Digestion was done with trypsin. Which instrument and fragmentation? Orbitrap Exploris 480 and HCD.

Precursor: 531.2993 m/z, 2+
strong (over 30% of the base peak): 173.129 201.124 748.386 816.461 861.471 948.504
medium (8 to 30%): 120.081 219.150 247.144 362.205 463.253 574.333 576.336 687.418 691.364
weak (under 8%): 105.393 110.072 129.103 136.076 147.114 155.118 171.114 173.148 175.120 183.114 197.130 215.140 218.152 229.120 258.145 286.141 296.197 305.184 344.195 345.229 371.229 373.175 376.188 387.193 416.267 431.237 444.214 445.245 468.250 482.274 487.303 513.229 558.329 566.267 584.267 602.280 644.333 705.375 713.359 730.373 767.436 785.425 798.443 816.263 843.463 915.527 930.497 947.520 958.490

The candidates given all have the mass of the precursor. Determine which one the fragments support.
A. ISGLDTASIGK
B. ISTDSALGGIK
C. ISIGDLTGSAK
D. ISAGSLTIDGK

C fits best. A count of matched b and y ions gives 9 for A, 5 for B, 13 for C and 5 for D.

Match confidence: 0.99
Ion assignments:
| m/z | ion |
|---|---|
| 129.103 | y1-H2O |
| 147.114 | y1 |
| 171.114 | IG internal |
| 173.129 | a2 |
| 183.114 | b2-H2O |
| 197.130 | LT-H2O internal |
| 201.124 | b2 |
| 215.140 | LT internal |
| 218.152 | y2 |
| 229.120 | DL internal |
| 258.145 | SIG internal |
| 286.141 | IGD internal |
| 296.197 | b3-H2O |
| 305.184 | y3 |
| 344.195 | y4-H2O |
| 362.205 | y4 |
| 371.229 | b4 |
| 373.175 | SIGD internal |
| 431.237 | y9 2+ |
| 445.245 | y5-H2O |
| 463.253 | y5 |
| 468.250 | b5-H2O |
| 558.329 | y6-H2O |
| 576.336 | y6 |
| 691.364 | y7 |
| 730.373 | y8-H2O |
| 748.386 | y8 |
| 843.463 | y9-H2O |
| 861.471 | y9 |
| 930.497 | y10-H2O |
| 948.504 | y10 |